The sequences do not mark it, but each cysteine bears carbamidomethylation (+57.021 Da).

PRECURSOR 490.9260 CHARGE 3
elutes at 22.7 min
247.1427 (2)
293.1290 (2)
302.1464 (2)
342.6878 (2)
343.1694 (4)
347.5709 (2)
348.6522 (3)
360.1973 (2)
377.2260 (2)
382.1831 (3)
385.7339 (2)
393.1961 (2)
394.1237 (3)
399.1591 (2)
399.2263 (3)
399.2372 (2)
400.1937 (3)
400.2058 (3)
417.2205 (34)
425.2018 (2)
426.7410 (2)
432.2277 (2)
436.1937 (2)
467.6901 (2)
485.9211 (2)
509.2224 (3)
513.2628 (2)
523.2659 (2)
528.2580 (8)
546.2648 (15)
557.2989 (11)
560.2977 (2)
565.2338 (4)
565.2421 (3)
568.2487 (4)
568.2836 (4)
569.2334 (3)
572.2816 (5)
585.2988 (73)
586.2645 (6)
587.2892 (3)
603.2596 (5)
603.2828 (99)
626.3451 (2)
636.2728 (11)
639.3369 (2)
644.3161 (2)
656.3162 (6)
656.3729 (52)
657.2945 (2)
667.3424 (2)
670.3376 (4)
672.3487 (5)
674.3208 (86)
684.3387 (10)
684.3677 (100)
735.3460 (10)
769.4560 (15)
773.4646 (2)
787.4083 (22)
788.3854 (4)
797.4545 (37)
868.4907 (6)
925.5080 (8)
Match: ALDTWSLVSQTLH (confidence 55%); ALDTWLSVSQTLH (confidence 5%)
The order of two neighbouring residues is in doubt.
Observed mass: 1469.756 Da
Peak annotations (first sequence):
ion	m/z
y6++	342.6878
y7++	399.2263
y5-NH3	568.2836
y5	585.2988
b5	587.2892
b6-H2O	656.3162
y6-NH3	667.3424
b6	674.3208
y6	684.3677
b7	787.4083
y7	797.4545

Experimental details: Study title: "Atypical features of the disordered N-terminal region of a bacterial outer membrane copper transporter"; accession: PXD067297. This sample is of Caulobacter vibrioides NA1000 origin. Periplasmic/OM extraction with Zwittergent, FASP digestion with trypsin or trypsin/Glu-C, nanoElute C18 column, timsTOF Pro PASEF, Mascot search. Peptides were generated by digestion with trypsin. Instrument of acquisition: timsTOF Pro.